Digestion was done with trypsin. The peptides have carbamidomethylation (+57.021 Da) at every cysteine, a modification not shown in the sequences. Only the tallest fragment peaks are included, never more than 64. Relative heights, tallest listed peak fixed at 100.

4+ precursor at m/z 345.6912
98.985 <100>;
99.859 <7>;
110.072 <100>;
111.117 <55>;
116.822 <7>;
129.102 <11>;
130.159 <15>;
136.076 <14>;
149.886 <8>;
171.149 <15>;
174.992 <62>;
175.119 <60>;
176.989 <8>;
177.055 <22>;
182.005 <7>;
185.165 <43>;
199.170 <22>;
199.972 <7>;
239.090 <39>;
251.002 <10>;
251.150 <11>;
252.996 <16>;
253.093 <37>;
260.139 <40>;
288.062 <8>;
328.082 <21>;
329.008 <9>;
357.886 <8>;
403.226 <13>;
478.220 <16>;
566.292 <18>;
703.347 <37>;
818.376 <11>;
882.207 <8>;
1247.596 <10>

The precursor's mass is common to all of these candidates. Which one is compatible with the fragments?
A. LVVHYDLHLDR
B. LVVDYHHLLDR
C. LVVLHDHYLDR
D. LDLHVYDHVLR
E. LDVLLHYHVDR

Option C. Matches (b and y ions) = 2 for A, 2 for B, 6 for C, 1 for D and 1 for E.

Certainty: 99%
Annotated peaks: 110.07 [Imm-H], 136.08 [Imm-Y], 175.12 [y1], 185.17 [a2], 403.23 [y3], 478.22 [y7^2], 566.29 [y4], 703.35 [y5], 818.38 [y6]